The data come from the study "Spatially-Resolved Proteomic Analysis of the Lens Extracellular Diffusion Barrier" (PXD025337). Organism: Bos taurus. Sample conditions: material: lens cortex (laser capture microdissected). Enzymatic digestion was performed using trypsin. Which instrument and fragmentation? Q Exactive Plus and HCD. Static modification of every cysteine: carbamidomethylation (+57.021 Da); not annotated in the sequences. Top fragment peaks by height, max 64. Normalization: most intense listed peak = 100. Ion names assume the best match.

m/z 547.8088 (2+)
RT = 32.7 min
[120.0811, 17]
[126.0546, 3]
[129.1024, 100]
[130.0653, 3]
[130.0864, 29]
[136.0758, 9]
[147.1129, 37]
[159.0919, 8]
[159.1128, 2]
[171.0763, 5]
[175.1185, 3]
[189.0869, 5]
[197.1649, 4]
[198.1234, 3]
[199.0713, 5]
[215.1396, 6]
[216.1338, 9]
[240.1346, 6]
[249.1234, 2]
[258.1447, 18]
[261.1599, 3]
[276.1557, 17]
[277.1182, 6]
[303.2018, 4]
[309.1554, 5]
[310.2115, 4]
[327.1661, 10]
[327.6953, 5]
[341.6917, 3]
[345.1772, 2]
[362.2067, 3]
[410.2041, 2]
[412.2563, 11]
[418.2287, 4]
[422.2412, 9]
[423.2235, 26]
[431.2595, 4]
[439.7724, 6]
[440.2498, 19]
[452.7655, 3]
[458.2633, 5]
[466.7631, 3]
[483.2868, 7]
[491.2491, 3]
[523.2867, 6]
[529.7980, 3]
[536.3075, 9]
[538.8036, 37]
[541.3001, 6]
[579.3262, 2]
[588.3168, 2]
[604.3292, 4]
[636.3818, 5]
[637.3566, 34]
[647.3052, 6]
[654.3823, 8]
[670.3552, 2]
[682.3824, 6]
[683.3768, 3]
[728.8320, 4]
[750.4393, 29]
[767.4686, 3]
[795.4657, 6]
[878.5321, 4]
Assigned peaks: {"147.1129": "y(1)+", "276.1557": "y(2)+", "423.2235": "y(3)+", "536.3075": "y(4)+", "637.3566": "y(5)+", "750.4393": "y(6)+", "878.5321": "y(7)+", "439.7724": "y(7)++", "483.2868": "y(8)++", "345.1772": "b(3)+", "458.2633": "b(4)+", "129.1024": "y(1)-H2O+", "130.0864": "y(1)-NH3+", "258.1447": "y(2)-H2O+", "431.2595": "y(7)-NH3++", "199.0713": "b(2)-H2O+", "327.1661": "b(3)-H2O+", "440.2498": "b(4)-H2O+", "541.3001": "b(5)-H2O+", "654.3823": "b(6)-H2O+", "327.6953": "b(6)-H2O++", "189.0869": "a(2)+", "538.8036": "precursor-H2O++", "198.1234": "int SK-H2O", "215.1396": "int IT", "216.1338": "int SK", "249.1234": "int FE-CO", "261.1599": "int IF", "277.1182": "int FE", "362.2067": "int TIF", "491.2491": "int TIFE", "120.0811": "Imm-F"}
First choice: ESKITIFEK (confidence 0.99)
Elemental formula: C50H83N11O16
Calculated monoisotopic mass: 1093.6019 Da
Matched intensity: 77%
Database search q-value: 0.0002
Source protein: Beta-crystallin A3 (CRYBA1, P11843)
Position in protein: 123-131
Organism: Bos taurus
Order not shown by the fragments: none
Looks chimeric with: LRQFHLHWGSSDDHGSEHSVDGVK (5+), giving y(3)+ 303.2018, y(4)+ 418.2287, y(6)+ 604.3292, b(5)+ 682.3824, b(6)+ 795.4657